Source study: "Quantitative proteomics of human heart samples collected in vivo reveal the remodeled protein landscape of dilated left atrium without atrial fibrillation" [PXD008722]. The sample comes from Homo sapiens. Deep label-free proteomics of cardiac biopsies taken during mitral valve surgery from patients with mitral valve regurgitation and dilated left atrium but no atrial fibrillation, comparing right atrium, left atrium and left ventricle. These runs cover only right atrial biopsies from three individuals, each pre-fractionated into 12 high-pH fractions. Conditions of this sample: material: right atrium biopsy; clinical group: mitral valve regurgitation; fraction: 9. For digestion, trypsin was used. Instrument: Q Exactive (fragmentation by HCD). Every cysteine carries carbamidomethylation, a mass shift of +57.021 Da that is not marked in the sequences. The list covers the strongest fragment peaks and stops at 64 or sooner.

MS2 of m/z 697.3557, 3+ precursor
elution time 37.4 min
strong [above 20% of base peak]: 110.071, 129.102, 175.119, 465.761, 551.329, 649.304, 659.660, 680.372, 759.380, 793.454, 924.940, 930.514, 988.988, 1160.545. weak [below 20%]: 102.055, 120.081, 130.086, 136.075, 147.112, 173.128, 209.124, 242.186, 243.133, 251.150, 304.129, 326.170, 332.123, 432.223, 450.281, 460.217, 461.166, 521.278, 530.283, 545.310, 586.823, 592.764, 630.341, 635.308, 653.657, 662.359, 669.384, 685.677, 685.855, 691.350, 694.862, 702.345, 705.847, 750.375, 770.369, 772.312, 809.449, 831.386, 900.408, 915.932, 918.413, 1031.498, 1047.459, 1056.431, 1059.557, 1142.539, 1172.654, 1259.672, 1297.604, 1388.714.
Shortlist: {"LKN[-17.0265]AYEESLEHLETFKR": 0.70}
Neutral mass: 2089.045 Da
Assignments: Imm-E 102.055; Imm-H 110.071; Imm-F 120.081; Imm-Y 136.075; y1 175.119; b2 242.186; internal LE 243.133; internal HL 251.150; internal N[-17.0265]AY 332.123; y3 450.281; internal KN[-17.0265]AY 460.217; internal N[-17.0265]AYE 461.166; y7^2 465.761; y8-H2O^2 521.278; y8^2 530.283; y4 551.329; y9^2 586.823; y10^2 630.341; b11^2 649.304; y16^3 659.660; y5-H2O 662.359; y5 680.372; y11-H2O^2 685.855; precursor-H2O^3 691.350; y11^2 694.862; b6 702.345; b12^2 705.847; y12-H2O^2 750.375; y12^2 759.380; b13^2 770.369; y6 793.454; b7 831.386; b8-H2O 900.408; y15-H2O^2 915.932; b8 918.413; y15^2 924.940; y7 930.514; y16^2 988.988; b9 1031.498; y8 1059.557; b10-H2O 1142.539; b10 1160.545; y10 1259.672; b11 1297.604; y11 1388.714